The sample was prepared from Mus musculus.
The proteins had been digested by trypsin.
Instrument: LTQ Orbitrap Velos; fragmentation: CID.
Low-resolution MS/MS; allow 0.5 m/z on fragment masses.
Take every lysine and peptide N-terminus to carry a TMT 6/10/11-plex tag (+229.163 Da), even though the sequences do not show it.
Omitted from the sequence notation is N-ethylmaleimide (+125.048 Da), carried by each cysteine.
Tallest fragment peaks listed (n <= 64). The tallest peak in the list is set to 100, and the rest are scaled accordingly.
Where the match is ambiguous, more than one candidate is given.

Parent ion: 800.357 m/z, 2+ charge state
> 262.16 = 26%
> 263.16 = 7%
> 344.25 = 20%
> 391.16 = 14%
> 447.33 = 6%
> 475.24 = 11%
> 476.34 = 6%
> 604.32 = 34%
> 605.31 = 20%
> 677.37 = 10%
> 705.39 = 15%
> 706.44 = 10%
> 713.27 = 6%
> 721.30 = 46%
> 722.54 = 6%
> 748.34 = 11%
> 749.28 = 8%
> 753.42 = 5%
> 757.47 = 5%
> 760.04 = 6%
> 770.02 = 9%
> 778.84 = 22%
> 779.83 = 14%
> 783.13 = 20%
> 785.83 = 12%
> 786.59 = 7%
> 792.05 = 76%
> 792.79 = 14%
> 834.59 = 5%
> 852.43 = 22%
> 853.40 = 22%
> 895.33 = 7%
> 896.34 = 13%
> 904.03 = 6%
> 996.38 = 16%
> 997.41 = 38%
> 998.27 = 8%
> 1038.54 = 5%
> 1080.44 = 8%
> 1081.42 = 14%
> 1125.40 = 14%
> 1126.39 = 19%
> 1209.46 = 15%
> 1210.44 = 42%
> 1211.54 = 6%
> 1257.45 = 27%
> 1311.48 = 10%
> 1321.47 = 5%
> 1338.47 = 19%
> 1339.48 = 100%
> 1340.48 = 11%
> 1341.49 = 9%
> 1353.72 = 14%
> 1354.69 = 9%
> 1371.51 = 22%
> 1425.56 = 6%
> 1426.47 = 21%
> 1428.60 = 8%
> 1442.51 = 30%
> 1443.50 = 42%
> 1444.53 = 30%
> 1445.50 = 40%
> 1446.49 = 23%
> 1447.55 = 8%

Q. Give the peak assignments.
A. 262.16: y2, 391.16: y3, 748.34: y5, 895.33: y6, 996.38: y7, 1125.40: y8, 344.25: b1, 475.24: b2, 604.32: b3, 705.39: b4, 852.43: b5, 1080.44: b6, 1209.46: b7, 1338.47: b8, 1425.56: b9, 1321.47: b8-NH3, 447.33: a2, 677.37: a4

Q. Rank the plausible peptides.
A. NMETFCEESR [very high, 99%]

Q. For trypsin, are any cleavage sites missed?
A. None present.

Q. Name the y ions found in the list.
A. y2, y3, y5, y6, y7 and y8.